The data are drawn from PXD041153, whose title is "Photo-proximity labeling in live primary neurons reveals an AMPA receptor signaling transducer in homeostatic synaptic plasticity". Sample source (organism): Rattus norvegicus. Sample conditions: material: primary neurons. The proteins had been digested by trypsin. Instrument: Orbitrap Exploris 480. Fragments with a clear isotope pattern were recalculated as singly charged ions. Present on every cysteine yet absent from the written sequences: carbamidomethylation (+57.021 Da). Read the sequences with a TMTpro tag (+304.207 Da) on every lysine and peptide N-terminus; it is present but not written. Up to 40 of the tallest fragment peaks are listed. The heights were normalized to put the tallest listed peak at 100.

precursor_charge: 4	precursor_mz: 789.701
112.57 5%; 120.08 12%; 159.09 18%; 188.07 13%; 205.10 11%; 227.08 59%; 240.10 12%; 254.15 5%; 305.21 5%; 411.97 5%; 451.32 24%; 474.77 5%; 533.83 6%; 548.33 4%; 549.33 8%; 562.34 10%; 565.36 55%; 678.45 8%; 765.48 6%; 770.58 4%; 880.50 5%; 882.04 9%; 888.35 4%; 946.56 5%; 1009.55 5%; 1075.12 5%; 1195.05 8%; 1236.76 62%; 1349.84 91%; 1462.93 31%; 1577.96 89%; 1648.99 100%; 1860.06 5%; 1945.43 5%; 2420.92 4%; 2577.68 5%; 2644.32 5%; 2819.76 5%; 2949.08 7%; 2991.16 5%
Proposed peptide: KTPMGIILDALEQQEDSINK, 0.99
Mods: only the fixed ones
Calculated monoisotopic mass: 3154.7729 Da
Explained intensity: 69%
Bonds covered: 13 of 19
Order taken from the database: K1-M4, L11-Q14
Peak assignments:
305.21	intact tag
451.32	y1
533.83	b4 2+
548.33	y2-NH3
562.34	b5 2+
565.36	y2
678.45	y3
765.48	y4
880.50	y5
1009.55	y6
1236.76	b6
1349.84	b7
1462.93	b8
1577.96	b9
1648.99	b10